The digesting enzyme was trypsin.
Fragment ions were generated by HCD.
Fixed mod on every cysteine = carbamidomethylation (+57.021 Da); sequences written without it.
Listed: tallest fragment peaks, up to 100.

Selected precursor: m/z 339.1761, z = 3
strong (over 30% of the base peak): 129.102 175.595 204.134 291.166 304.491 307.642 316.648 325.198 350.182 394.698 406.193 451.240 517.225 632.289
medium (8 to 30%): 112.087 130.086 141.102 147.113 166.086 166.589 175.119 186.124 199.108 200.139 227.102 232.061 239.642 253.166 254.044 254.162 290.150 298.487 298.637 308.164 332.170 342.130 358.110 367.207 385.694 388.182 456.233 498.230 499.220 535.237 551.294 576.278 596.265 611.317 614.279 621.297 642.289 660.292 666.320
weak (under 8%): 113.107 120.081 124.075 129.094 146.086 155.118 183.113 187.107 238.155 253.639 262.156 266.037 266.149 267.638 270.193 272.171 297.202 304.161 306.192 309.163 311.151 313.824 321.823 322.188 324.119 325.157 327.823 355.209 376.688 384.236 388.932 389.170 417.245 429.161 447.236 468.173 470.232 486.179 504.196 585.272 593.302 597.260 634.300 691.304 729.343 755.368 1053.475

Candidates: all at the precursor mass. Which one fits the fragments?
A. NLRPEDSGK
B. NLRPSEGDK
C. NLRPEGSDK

A

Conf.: 0.99
Annotation: imm R-NH3 (112.087); y(1)-H2O (129.102); y(1)-NH3 (130.086); y(3)^2+ (146.086); y(1) (147.113); y(2)-H2O (186.124); y(2)-NH3 (187.107); internal PE-CO (199.108); a(2) (200.139); y(2) (204.134); internal PE (227.102); internal RP (254.162); internal LR (270.193); y(3) (291.166); y(6)-H2O^2+ (307.642); y(6)^2+ (316.648); internal PED-H2O (324.119); internal PED (342.130); b(3)-NH3 (367.207); b(3) (384.236); y(7)-H2O^2+ (385.694); y(4)-H2O (388.182); y(4)-NH3 (389.170); y(7)^2+ (394.698); y(4) (406.193); internal PEDS (429.161); y(8)^2+ (451.240); internal PEDSG (486.179); internal RPED (498.230); y(5)-H2O (517.225); y(5) (535.237); b(5)-NH3 (593.302); y(6)-H2O (614.279); y(6) (632.289)